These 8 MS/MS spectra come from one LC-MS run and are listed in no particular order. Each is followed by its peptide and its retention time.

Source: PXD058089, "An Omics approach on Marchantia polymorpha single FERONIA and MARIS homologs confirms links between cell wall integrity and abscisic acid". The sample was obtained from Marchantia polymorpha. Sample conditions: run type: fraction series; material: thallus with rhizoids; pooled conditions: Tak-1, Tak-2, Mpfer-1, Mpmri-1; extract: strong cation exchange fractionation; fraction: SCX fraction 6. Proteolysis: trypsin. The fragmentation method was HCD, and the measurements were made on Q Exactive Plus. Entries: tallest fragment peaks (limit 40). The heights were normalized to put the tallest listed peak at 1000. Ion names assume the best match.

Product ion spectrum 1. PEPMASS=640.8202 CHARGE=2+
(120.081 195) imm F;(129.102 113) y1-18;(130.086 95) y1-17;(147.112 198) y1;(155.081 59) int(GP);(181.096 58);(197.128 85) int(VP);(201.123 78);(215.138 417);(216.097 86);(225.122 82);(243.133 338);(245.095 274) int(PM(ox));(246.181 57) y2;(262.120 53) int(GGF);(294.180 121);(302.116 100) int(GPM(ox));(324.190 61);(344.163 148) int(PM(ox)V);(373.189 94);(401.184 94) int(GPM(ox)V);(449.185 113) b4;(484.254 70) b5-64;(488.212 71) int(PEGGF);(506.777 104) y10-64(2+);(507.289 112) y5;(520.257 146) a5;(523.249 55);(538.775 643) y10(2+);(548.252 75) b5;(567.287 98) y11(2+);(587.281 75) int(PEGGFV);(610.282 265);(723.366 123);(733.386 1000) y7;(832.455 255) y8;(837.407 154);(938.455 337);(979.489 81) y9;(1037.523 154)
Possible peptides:
  FGPM(ox)VPEGGFVK (0.99)
Apparently also in the isolation window: ELVTNISNDFK (2+, m/z 640.33): b2 (243.13), y2 (294.18), y4 (523.25), y5 (610.28), y6 (723.37), y7 (837.41), y8 (938.46), y9 (1037.52)
Recorded at 73.2 min

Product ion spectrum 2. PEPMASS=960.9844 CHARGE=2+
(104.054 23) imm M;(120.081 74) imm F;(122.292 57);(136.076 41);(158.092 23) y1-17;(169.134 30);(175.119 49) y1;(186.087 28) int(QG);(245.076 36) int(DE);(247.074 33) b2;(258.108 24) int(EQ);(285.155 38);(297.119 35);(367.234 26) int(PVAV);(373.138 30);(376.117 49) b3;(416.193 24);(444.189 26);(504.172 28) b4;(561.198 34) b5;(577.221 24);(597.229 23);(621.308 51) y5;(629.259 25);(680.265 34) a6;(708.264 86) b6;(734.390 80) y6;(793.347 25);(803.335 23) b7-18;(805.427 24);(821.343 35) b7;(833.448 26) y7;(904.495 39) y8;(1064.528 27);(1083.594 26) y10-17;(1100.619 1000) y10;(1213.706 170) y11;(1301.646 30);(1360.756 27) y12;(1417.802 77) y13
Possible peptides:
  MDEQGFIPVAVIANFNR (0.99)
Recorded at 95.4 min

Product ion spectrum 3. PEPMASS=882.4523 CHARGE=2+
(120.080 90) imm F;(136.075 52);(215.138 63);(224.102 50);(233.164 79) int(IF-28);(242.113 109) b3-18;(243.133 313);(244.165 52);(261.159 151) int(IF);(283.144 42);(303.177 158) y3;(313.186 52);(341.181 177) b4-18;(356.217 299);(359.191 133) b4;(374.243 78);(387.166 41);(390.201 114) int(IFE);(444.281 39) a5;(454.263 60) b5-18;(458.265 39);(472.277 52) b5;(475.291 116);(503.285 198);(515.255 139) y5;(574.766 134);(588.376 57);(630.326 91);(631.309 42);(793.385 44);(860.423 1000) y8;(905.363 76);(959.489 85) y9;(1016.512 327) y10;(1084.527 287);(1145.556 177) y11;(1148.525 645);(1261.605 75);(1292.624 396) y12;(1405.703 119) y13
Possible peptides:
  ATSVIFEGVPTFPDAGR (0.99)
Recorded at 86.1 min

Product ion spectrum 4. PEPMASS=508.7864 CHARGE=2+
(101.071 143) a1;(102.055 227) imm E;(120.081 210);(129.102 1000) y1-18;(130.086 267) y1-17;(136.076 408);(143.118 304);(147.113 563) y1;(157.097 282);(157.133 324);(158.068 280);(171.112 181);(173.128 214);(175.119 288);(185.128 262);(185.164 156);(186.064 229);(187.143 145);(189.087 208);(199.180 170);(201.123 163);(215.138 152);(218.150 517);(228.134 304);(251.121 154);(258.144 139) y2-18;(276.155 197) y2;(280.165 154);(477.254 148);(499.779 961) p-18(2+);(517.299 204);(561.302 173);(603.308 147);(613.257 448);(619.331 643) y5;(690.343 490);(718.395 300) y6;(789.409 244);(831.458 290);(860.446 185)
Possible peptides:
  QGLVTEIEK (0.99)
Recorded at 49.2 min

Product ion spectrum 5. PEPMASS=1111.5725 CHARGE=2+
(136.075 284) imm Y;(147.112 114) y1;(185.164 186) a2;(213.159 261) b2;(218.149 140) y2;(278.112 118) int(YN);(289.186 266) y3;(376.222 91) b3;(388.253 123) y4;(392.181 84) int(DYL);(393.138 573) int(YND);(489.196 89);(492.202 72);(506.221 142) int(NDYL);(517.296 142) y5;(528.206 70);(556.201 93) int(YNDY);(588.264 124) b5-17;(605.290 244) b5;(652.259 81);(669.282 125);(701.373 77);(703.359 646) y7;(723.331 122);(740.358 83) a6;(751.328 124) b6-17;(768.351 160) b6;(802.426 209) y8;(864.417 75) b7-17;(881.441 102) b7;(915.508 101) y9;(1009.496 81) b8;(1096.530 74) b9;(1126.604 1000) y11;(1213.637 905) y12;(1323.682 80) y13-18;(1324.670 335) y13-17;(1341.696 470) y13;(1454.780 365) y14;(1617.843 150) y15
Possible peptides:
  LVYNDYLQSPNLVGEEVAAK (0.99)
Recorded at 83.8 min

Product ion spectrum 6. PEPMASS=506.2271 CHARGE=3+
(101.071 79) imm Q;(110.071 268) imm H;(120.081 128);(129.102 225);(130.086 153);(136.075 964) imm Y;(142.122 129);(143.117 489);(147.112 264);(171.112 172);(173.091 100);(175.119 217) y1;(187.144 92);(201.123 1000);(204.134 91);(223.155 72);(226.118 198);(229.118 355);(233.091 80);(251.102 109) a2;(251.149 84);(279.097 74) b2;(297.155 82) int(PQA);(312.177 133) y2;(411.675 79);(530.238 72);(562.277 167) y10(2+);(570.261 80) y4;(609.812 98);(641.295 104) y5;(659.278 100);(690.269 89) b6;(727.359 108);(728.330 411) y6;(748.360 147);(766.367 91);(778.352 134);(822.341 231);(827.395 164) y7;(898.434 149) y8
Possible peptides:
  YDDPQAVSAEEHR (0.99)
Recorded at 31.9 min

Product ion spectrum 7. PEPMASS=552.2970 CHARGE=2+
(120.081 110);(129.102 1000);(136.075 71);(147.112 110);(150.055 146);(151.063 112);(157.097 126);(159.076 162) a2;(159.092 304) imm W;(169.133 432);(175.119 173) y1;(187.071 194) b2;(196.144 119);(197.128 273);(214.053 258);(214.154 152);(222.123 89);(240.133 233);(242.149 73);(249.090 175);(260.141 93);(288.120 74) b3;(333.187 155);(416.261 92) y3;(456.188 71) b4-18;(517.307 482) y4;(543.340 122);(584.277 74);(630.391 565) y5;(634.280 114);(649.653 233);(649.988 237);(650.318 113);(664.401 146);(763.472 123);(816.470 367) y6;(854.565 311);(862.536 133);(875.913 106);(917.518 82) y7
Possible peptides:
  DATWLTLQR (0.99)
Recorded at 76.7 min

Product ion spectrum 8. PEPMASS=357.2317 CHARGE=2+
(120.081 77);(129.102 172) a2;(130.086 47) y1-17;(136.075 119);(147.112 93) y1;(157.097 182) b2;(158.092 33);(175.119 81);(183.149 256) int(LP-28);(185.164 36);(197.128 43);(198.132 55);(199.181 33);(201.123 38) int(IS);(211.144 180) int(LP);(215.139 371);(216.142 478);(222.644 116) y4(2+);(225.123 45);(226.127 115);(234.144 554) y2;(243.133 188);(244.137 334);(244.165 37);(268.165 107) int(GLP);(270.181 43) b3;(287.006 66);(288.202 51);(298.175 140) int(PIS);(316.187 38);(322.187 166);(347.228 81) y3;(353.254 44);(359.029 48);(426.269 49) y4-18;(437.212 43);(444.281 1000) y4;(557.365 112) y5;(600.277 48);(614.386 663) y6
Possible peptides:
  VGLPISK (0.99)
Recorded at 45.0 min